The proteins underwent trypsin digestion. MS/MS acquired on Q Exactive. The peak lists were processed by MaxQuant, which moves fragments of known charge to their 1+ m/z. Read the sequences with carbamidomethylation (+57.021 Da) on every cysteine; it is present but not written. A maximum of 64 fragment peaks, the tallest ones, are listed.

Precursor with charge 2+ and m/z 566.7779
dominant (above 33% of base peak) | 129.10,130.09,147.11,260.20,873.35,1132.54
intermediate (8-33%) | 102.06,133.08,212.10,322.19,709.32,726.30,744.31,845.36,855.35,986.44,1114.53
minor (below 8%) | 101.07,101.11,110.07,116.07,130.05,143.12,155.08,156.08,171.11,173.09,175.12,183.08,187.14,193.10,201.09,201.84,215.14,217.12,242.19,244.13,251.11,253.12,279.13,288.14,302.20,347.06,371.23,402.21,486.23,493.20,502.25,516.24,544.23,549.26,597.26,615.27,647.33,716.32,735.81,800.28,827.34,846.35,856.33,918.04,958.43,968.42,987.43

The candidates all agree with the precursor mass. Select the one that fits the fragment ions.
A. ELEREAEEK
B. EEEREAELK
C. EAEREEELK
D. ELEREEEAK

It is C, EAEREEELK. Matching the b and y ions to the spectrum gives 3 for A, 7 for B, 11 for C and 3 for D.

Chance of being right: 99%
Peak annotations: 147.11 [y1], 260.20 [y2], 647.33 [y5], 402.21 [y6^2], 502.25 [y8^2], 201.09 [b2], 486.23 [b4], 615.27 [b5], 744.31 [b6], 873.35 [b7], 986.44 [b8], 129.10 [y1-H2O], 130.09 [y1-NH3], 242.19 [y2-H2O], 371.23 [y3-H2O], 183.08 [b2-H2O], 597.26 [b5-H2O], 726.30 [b6-H2O], 855.35 [b7-H2O], 856.33 [b7-NH3], 968.42 [b8-H2O], 102.06 [a1], 173.09 [a2], 716.32 [a6], 845.36 [a7], 1132.54 [precursor], 101.11 [imm(K)]